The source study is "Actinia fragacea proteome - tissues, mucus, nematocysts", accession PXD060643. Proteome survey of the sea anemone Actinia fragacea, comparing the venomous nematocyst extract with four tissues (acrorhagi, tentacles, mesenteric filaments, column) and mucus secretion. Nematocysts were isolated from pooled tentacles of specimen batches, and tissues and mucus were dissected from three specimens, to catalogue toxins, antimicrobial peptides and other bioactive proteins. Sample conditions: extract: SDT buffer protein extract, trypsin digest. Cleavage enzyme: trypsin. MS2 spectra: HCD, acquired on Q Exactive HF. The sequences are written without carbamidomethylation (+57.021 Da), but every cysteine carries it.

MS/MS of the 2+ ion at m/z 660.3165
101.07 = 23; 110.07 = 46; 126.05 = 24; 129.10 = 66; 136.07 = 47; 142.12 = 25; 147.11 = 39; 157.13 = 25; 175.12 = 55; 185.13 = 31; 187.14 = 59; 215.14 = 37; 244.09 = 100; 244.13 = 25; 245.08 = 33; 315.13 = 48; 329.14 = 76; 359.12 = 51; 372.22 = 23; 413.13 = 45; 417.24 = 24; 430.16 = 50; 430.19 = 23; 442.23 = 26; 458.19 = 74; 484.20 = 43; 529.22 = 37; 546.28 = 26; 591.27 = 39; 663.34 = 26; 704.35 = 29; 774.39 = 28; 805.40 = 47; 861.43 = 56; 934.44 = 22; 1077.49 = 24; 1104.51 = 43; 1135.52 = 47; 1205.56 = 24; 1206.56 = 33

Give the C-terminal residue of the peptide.
Arginine, symbol R.

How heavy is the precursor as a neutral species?
M = (m/z − 1.00728) × 2 = 1318.618 Da.

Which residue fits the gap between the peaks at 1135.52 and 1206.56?
Subtraction gives 71.04, which matches the residue mass of alanine (A) (71.04).

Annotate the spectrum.
175.12 -> y1, 591.27 -> y5, 704.35 -> y6, 805.40 -> y7, 934.44 -> y8, 1135.52 -> y10, 1206.56 -> y11, 185.13 -> b2, 157.13 -> a2

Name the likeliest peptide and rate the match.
{"IASNETLSAEER": 0.90}